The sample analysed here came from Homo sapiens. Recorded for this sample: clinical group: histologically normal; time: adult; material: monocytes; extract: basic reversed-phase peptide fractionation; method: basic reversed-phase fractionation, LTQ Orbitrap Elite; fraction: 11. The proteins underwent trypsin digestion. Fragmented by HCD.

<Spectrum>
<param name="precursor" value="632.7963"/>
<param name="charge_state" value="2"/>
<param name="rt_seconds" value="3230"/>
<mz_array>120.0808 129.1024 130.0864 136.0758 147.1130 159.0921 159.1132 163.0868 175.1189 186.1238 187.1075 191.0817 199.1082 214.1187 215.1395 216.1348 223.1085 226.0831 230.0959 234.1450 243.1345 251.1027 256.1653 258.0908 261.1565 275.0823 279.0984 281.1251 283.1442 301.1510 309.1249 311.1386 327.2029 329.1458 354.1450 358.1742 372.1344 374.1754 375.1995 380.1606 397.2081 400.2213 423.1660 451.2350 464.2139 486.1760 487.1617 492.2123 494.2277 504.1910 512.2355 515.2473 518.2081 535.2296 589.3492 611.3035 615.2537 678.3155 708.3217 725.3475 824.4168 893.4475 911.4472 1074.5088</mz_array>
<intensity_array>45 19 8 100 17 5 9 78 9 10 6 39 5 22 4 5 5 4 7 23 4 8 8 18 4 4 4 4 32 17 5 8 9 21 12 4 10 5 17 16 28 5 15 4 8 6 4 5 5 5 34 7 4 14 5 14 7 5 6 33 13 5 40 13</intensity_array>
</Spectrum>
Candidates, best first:
- (+43.01)-FYSVNVDYSK - 99%
PTMs: carbamylation on the N-terminus | Calculated mass: 1263.5772 Da | Precursor mass error: +0.7 ppm | Observed mass: 1263.578 Da | Residues whose order the peaks leave open: none
Annotated peaks:
| m/z | ion |
|---|---|
| 120.0808 | immonium F |
| 129.1024 | y1-H2O |
| 130.0864 | y1-NH3 |
| 136.0758 | immonium Y |
| 147.1130 | y1 |
| 159.1132 | SV-CO internal |
| 163.0868 | a1 |
| 186.1238 | VN-CO internal |
| 187.1075 | SV internal |
| 191.0817 | b1 |
| 214.1187 | VN internal |
| 216.1348 | y2-H2O |
| 223.1085 | YS-CO internal |
| 234.1450 | y2 |
| 251.1027 | YS internal |
| 279.0984 | DY internal |
| 301.1510 | SVN internal |
| 329.1458 | NVD internal |
| 354.1450 | b2 |
| 397.2081 | y3 |
| 400.2213 | SVNV internal |
| 423.1660 | b3-H2O |
| 464.2139 | YSVN internal |
| 492.2123 | NVDY internal |
| 494.2277 | y4-H2O |
| 512.2355 | y4 |
| 611.3035 | y5 |
| 708.3217 | y6-NH3 |
| 725.3475 | y6 |
| 824.4168 | y7 |
| 911.4472 | y8 |
| 1074.5088 | y9 |